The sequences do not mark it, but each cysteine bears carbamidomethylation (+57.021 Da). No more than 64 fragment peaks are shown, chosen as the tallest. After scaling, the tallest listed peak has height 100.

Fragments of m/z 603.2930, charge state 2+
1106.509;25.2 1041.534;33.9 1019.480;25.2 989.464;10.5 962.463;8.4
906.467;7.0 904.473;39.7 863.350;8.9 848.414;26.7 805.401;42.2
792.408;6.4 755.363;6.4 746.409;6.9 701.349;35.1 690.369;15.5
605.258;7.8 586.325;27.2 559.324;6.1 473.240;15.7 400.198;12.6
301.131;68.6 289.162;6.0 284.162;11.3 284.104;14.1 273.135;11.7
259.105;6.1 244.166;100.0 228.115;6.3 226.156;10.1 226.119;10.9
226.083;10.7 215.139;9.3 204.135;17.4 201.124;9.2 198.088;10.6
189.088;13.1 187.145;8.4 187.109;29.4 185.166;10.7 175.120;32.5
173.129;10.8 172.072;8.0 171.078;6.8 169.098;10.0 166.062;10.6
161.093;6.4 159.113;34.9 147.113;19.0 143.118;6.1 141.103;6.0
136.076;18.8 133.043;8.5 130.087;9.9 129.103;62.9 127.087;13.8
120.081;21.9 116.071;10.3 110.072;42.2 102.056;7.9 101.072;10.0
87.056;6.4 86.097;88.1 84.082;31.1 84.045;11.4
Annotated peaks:
147.113: y1
244.166: y2
473.240: y4
586.325: y5
701.349: y6
848.414: y7
962.463: y8
1019.480: y9
1106.509: y10
187.109: b2
129.103: y1-H2O
130.087: y1-NH3
226.156: y2-H2O
169.098: b2-H2O
226.119: b3-H2O
159.113: a2
259.105: int SGN
84.082: Imm-K-NH3
86.097: Imm-L/I
87.056: Imm-N
120.081: Imm-F
Potential peptides:
1. VSGNFDLNDPK 99%
PTMs: none
Calculated monoisotopic mass: 1204.5724 Da
Share of listed intensity explained: 49%
Backbone bonds with an ion: 9 of 10
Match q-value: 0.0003
Protein: Type 3 secretion system secretin (sctC, A0A7H8UH55)
Residues: 82-92
Measured neutral mass: 1204.571 Da
Residues the ladder does not order: N8-D9

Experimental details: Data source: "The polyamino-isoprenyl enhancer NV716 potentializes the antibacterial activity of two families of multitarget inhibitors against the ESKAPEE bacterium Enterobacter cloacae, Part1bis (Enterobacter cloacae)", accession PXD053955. Taxonomy: Enterobacter cloacae. Sample details: strain: ATCC 23355; material: cell lysate; extract: streptavidin enrichment of click-labelled proteins. Proteolytic enzyme: trypsin. The mass spectrometer used for acquisition was Q Exactive Plus. Fragments with a clear isotope pattern were recalculated as singly charged ions.